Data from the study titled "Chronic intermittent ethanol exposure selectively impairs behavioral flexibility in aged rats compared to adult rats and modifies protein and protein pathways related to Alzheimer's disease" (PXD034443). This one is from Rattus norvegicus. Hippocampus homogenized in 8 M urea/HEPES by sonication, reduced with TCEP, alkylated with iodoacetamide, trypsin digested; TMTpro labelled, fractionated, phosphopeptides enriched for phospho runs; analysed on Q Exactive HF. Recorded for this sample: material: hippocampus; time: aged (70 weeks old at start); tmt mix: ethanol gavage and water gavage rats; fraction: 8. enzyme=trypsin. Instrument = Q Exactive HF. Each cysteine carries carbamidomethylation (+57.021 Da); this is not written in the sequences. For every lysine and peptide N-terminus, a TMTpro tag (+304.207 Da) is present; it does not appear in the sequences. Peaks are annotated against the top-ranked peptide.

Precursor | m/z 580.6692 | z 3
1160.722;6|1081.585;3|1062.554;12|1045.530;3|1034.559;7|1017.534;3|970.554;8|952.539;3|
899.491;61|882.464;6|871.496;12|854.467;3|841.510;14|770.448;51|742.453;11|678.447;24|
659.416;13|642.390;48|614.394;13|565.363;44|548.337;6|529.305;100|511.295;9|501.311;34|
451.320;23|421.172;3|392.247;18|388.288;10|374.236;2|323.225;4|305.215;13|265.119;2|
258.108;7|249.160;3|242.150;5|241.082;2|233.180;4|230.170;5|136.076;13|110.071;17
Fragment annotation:
- 110.071: H immonium
- 136.076: Y immonium
- 242.150: int LQ
- 258.108: int QE
- 305.215: intact tag
- 392.247: b1
- 421.172: int QEY
- 451.320: y1
- 501.311: a2
- 511.295: b2-H2O
- 529.305: b2
- 548.337: y2-NH3
- 565.363: y2
- 614.394: a3
- 642.390: b3
- 678.447: y3
- 742.453: a4
- 770.448: b4
- 841.510: y4
- 871.496: a5
- 882.464: b5-NH3
- 899.491: b5
- 952.539: y5-H2O
- 970.554: y5
- 1034.559: a6
- 1045.530: b6-NH3
- 1062.554: b6
- 1081.585: y6-NH3
Peptide: SHLQEYLNK [very high]
Molecular formula: C66[13C]14H128N16[15N]4O22
Error: -0.3 ppm
Explained intensity: 91%
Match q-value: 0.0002
Observed mass: 1738.986 Da
Residues whose order the peaks leave open: none